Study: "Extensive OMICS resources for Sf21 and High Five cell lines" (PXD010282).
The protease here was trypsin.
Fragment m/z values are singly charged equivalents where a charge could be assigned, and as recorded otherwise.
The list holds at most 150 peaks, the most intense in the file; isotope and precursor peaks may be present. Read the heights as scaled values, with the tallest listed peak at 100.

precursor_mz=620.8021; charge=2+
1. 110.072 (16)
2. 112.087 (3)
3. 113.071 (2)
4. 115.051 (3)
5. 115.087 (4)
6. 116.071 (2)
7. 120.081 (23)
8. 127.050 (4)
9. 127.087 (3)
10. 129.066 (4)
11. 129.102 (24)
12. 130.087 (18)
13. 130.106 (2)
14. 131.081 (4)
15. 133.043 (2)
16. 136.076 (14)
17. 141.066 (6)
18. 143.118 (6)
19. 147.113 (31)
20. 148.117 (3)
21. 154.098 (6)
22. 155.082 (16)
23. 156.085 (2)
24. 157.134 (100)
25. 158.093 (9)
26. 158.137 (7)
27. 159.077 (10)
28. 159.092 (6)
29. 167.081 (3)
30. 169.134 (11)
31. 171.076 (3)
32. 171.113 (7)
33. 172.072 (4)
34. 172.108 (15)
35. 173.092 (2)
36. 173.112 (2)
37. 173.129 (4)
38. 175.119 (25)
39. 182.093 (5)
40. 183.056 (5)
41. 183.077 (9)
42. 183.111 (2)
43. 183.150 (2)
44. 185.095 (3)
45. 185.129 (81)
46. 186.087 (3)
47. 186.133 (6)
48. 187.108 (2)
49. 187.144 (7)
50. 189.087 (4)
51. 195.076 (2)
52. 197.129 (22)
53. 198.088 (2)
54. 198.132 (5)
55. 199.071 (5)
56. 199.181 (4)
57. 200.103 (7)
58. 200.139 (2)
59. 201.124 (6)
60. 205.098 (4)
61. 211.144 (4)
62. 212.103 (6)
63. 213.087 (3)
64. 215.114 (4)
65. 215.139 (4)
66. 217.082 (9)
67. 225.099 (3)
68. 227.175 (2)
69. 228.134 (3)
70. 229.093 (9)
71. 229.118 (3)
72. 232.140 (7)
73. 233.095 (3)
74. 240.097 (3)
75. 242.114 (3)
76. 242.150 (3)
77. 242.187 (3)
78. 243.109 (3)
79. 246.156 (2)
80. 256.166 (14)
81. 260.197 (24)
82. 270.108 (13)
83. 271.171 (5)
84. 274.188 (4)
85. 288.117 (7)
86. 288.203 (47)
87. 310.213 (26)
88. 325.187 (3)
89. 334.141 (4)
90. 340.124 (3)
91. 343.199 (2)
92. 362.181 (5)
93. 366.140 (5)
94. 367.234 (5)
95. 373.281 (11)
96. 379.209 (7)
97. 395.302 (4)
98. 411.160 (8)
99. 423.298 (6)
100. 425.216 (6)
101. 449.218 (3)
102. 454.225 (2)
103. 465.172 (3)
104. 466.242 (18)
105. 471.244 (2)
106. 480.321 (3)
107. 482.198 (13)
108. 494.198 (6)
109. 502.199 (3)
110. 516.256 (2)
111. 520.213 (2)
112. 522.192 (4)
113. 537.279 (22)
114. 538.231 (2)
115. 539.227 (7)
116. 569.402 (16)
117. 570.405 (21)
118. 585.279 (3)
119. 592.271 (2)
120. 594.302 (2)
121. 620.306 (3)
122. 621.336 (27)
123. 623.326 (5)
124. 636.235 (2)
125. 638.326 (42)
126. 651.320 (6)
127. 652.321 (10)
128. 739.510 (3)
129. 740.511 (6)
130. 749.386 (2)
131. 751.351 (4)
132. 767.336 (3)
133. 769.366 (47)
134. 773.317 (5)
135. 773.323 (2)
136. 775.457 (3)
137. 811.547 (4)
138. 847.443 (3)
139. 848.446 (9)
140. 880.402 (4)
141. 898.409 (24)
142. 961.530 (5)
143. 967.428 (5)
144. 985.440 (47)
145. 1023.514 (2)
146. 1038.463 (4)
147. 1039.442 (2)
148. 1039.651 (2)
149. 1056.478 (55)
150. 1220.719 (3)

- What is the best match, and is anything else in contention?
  {"ALASEMTASFGR": "99%"}

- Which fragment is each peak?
  112.09 imm. R-NH3, 120.08 imm. F, 131.08 int(AS-CO), 141.07 int(AS-H2O), 155.08 int(TA-H2O), 156.09 int(TA-H2O) 13C, 157.13 a2, 158.09 y1-NH3, 158.14 a2 13C, 159.08 int(AS), 173.09 int(TA), 175.12 y1, 185.13 b2, 186.13 b2 13C, 189.09 int(SE-CO), 199.07 int(SE-H2O), 205.10 int(FG), 215.11 y2-NH3, 217.08 int(SE), 232.14 y2, 233.10 int(MT), 256.17 b3, 270.11 int(ASE-H2O), 288.12 int(ASE), 325.19 b4-H2O, 343.20 b4, 362.18 y3-NH3, 379.21 y3, 449.22 y4-NH3, 454.23 b5-H2O, 466.24 y4, 537.28 y5, 585.28 y11^2, 638.33 y6, 751.35 y7-H2O, 769.37 y7, 880.40 y8-H2O, 898.41 y8, 967.43 y9-H2O, 985.44 y9, 1038.46 y10-H2O, 1039.44 y10-NH3, 1056.48 y10

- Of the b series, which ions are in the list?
  b2, b3 and b4.

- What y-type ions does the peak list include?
  y1, y2, y3, y4, y5, y6, y7, y8, y9, y10 and y11.

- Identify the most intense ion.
  m/z 157.134, ion a2, the first 2 residues (AL), charge 1+, minus CO.

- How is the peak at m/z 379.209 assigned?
  Ion: y3. m/z: 379.209. Corresponds to the last 3 residues (FGR), charge 1+.